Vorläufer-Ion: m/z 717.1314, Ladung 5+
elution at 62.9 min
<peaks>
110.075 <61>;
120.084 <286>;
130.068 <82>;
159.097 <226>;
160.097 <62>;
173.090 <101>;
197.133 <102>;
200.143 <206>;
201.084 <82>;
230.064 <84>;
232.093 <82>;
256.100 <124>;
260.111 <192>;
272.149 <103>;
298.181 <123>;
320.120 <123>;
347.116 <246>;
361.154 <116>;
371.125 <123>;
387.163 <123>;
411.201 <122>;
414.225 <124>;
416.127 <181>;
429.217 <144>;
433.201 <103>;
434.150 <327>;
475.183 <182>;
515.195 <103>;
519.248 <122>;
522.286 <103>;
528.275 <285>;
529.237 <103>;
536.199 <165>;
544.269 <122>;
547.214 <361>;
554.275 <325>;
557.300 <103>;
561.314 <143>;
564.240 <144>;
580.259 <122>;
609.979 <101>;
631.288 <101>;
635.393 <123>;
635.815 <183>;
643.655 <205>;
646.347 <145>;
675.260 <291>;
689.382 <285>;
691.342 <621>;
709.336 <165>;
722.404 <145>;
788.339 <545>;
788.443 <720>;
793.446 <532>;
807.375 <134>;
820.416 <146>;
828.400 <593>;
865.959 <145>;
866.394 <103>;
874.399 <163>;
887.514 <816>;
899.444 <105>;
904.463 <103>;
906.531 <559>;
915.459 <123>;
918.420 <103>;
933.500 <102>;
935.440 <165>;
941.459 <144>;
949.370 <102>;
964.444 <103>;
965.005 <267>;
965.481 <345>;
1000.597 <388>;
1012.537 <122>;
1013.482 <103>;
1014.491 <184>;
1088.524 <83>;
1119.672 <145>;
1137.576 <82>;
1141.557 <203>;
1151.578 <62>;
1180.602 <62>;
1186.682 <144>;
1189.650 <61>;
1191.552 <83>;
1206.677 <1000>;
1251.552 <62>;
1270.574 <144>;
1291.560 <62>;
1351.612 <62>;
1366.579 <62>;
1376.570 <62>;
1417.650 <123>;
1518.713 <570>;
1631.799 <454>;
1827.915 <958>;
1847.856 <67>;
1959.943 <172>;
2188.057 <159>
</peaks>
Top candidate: AEWC(cam)QIFDGTDAC(cam)VTPVLTFEEALHHQHNR, very strong
Molecular formula: C156H229N45O49S2
Backbone bonds with an ion: 16 of 29
Measured neutral mass: 3580.621 Da
Residues the ladder does not order: A1-E2, C4-Q5, F7-A12, C13-V14, P16-V17, A23-L24, Q27-R30
Labelled peaks:
| m/z | ion |
|---|---|
| 1827.915 | y15+ |
| 691.342 | y5+ |
| 828.400 | y6+ |
| 1518.713 | y12+ |
| 788.339 | b6+ |
| 1631.799 | y13+ |
| 554.275 | y4+ |
| 675.260 | b5+ |
| 120.084 | immonium F |
| 965.005 | y16++ |
| 643.655 | y16+++ |
| 1141.557 | y9+ |
| 635.815 | y10++ |
| 709.336 | y11++ |
| 2188.057 | y18+ |
| 387.163 | b3+ |
| 1417.650 | y11+ |
| 1012.537 | y8+ |
| 361.154 | int(C(cam)VT) |
| 173.090 | a2+ |
| 609.979 | y15+++ |
| 201.084 | b2+ |
| 1376.570 | b12-H2O+ |

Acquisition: Proteolytic enzyme: trypsin.